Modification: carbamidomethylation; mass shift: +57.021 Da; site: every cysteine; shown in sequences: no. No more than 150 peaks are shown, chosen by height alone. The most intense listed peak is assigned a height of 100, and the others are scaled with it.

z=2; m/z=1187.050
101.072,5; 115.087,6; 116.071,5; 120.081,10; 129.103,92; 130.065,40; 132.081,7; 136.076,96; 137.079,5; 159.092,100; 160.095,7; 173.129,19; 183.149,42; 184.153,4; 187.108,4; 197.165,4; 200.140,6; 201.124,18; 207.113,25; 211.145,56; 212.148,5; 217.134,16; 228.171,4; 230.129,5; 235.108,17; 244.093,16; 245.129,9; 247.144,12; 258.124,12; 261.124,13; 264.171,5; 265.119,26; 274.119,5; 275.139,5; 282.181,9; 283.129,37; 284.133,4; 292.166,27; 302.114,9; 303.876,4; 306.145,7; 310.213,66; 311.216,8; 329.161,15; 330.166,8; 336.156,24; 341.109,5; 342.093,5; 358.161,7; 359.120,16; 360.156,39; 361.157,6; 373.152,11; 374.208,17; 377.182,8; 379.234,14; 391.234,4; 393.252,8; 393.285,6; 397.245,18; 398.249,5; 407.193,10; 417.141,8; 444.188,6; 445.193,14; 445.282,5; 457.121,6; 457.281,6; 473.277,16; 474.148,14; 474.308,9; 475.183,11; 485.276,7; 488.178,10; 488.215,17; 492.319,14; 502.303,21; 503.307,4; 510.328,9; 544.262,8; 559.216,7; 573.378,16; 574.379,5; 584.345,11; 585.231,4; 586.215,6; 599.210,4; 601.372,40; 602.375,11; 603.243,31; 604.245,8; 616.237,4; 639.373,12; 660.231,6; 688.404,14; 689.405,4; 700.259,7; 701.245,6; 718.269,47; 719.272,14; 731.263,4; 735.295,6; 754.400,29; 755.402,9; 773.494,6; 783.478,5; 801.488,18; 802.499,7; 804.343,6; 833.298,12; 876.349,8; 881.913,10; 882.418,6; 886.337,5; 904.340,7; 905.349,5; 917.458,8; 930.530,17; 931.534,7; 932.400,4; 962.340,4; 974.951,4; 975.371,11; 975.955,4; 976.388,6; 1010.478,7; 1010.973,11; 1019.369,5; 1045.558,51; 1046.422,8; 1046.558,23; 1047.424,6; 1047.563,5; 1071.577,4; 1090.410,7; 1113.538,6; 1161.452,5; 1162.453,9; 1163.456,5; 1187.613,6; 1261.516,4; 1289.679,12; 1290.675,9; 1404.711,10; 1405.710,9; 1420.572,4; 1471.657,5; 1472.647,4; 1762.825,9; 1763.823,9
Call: KYPIVSIEDPFDQDDWAAYT
Probability: 99%
PTMs: none
Elemental formula: C110H153N23O36
Intensity explained: 59%
Bond coverage: 13 of 19
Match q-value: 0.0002
Order not fixed by the main ion series: K1-Y2, P3-I4, P10-F11, Q13-D15, Y19-T20
Explained peaks: 101.072: Imm-Q, 120.081: Imm-F, 136.076: Imm-Y, 137.079: Imm-Y iso1, 159.092: Imm-W, 160.095: Imm-W iso1, 264.171: a2, 265.119: y2-H2O, 275.139: b2-NH3, 283.129: y2, 284.133: y2 iso1, 292.166: b2, 306.145: AAY internal, 310.213: PIV internal, 311.216: PIV internal iso1, 329.161: WAA internal, 330.166: SIE internal, 336.156: y3-H2O, 358.161: IED internal, 359.120: DQD internal, 360.156: DPF internal, 361.157: DPF internal iso1, 373.152: DWA internal, 374.208: YPI internal, 397.245: PIVS internal, 398.249: PIVS internal iso1, 407.193: y4-H2O, 417.141: DDW internal, 444.188: DWAA internal, 445.193: SIED internal, 473.277: YPIV internal, 474.148: DQDD internal, 474.308: a4, 475.183: DPFD internal, 485.276: b4-NH3, 488.178: DDWA internal, 488.215: PFDQ internal, 502.303: b4, 503.307: b4 iso1, 510.328: PIVSI internal, 573.378: a5, 574.379: a5 iso1, 584.345: b5-NH3, 601.372: b5, 602.375: b5 iso1, 603.243: PFDQD internal, 604.245: PFDQD internal iso1, 639.373: PIVSIE internal, 688.404: b6, 689.405: b6 iso1, 718.269: PFDQDD internal, 719.272: PFDQDD internal iso1, 773.494: a7, 783.478: b7-H2O, 801.488: b7, 802.499: b7 iso1, 881.913: b15++, 882.418: b15++ iso1, 930.530: b8, 931.534: b8 iso1, 974.951: b16++, 1010.478: b17++, 1010.973: b17++ iso1, 1045.558: b9, 1046.558: b9 iso1, 1047.563: b9 iso2, 1289.679: b11, 1290.675: b11 iso1, 1404.711: b12, 1405.710: b12 iso1, 1762.825: b15, 1763.823: b15 iso1

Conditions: The biological material was derived from Macrostomum lignano. Sample conditions: strain: DV1; material: tail tissue; extract: deglycosylated. Enzymatic digestion was performed using Lys-N. Setup: Q Exactive, HCD.